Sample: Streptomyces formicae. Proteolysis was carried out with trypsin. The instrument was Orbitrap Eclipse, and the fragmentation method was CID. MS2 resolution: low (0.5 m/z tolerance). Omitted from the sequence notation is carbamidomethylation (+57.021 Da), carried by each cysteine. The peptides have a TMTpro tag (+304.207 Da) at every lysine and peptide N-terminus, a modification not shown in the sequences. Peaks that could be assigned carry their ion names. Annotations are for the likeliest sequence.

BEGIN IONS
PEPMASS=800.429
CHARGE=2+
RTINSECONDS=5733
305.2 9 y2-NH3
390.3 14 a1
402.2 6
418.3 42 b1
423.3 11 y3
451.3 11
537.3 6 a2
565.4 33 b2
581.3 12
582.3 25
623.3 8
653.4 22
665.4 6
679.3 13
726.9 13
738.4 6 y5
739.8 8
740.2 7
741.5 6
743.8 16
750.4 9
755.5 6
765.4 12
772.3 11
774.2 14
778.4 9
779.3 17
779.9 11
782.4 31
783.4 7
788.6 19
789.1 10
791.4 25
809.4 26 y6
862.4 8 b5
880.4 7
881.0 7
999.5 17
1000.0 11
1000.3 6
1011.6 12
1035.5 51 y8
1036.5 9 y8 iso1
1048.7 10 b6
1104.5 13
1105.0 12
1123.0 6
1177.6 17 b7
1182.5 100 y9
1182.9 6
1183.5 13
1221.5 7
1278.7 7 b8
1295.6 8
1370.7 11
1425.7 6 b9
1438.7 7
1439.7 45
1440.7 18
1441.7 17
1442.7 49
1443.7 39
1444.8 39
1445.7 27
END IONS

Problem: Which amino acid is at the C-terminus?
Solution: Arginine (R).

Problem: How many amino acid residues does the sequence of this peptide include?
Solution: It contains 10 residues.

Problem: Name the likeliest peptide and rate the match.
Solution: IFPEAWETFR
Confidence in the match: firm

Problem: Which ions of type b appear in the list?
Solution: b1, b2, b5, b6, b7, b8 and b9.

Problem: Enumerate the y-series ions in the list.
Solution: y3, y5, y6, y8 and y9.

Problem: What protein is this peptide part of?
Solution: Proline iminopeptidase (KY5_1937c, A0A291Q637), residues 157 to 166.

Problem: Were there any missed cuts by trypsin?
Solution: None present.